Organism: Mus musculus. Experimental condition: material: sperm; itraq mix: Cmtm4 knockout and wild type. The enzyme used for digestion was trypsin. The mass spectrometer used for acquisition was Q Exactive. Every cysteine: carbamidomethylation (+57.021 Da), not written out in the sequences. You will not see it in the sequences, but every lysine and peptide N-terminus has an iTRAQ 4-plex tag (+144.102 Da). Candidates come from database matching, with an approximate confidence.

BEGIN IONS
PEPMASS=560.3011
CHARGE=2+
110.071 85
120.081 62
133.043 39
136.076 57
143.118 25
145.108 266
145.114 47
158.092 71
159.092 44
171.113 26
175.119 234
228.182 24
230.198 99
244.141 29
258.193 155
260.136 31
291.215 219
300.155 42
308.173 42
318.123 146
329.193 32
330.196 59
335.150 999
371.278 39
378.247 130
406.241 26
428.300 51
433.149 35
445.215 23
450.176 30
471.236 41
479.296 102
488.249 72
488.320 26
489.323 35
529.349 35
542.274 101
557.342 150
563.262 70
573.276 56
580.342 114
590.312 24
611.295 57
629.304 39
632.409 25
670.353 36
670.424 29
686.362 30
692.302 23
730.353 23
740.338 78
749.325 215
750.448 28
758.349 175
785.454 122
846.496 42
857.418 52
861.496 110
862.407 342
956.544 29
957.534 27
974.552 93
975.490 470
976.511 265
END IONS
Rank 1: LLGELDCR
Probability: 99%
Formula: C44[13C]3H82N13[15N]O15S; Monoisotopic mass: 1118.5876 Da; Explained intensity: 51%; Backbone bonds with an ion: 7 of 7; Stretches of unproven order: none
Interpreted peaks:
175.119,y1
335.150,y2
450.176,y3
563.262,y4
692.302,y5
749.325,y6
862.407,y7
258.193,b1
371.278,b2
428.300,b3
557.342,b4
670.424,b5
785.454,b6
158.092,y1-NH3
318.123,y2-NH3
433.149,y3-NH3
230.198,a1
529.349,a4
143.118,internal LG-CO
171.113,internal LG
300.155,internal LGE
133.043,imm(C(cam))
145.108,tag ion